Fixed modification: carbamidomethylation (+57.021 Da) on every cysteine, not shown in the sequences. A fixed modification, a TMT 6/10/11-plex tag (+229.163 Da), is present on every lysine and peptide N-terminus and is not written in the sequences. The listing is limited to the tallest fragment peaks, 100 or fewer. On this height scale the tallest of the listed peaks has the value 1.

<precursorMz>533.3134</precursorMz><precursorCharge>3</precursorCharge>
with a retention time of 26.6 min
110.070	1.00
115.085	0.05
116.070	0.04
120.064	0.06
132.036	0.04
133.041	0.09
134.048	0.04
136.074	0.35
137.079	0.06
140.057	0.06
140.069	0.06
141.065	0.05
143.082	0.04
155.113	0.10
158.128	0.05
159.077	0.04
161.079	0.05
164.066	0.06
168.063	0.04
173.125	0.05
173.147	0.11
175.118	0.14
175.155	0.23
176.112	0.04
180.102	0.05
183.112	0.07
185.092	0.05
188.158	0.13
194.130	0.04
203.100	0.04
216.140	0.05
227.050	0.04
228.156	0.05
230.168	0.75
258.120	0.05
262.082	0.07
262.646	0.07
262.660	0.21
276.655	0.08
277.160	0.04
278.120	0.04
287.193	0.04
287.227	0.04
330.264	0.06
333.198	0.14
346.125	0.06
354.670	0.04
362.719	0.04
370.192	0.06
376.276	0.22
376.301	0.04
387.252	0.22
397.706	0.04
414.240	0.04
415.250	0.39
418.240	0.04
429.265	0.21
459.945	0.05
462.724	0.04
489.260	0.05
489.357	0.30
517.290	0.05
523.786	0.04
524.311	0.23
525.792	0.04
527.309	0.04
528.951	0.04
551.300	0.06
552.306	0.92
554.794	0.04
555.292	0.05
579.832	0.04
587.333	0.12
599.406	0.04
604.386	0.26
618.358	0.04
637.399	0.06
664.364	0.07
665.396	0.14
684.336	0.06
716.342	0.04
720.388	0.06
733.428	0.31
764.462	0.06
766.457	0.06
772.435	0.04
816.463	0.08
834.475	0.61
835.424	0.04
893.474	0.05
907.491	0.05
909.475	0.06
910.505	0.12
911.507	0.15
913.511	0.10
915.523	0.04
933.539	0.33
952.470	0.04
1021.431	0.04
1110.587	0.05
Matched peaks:
376.276 → y1 +K
489.357 → y2 +L
604.386 → y3 +D
733.428 → y4 +E
834.475 → y5 +T
933.539 → y6 +V
287.193 → b1 +G
415.250 → b2 +Q
552.306 → b3 +H
276.655 → b3²⁺
665.396 → b4 +L
333.198 → b4²⁺
764.462 → b5 +V
555.292 → b8²⁺ +TED
816.463 → y5-H2O
915.523 → y6-H2O
489.260 → b7-NH3²⁺
387.252 → a2
524.311 → a3
637.399 → a4
527.309 → p-H2O³⁺
346.125 → internal TED
110.070 → immonium H
230.168 → intact tag
Match: GQHLVTEDLK, confident
Modified residues: only the fixed ones
Calculated monoisotopic mass: 1596.9241 Da
Intensity explained: 56%
Bonds covered: 9 of 9
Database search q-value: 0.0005
Order taken from the database: none

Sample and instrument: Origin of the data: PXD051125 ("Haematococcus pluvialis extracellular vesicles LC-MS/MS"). The study profiles the proteins of extracellular vesicles isolated from the culture medium of the microalga Haematococcus pluvialis at three growth stages (green vegetative motile, green nonmotile, red nonmotile cyst), grown under high light and sodium acetate stress. Two biological replicates per stage were TMT-labelled, pooled, and fractionated by HPLC before LC-MS/MS. Sample details: organism: Haematococcus pluvialis; material: extracellular vesicles from culture medium; treatment: high light (350 µmol/m2/s) and sodium acetate (45 mM) stress; extract: exosome protein extraction kit, tryptic peptides; method: TMT labelling, HPLC fractionation, LC-MS/MS. The digestion used trypsin.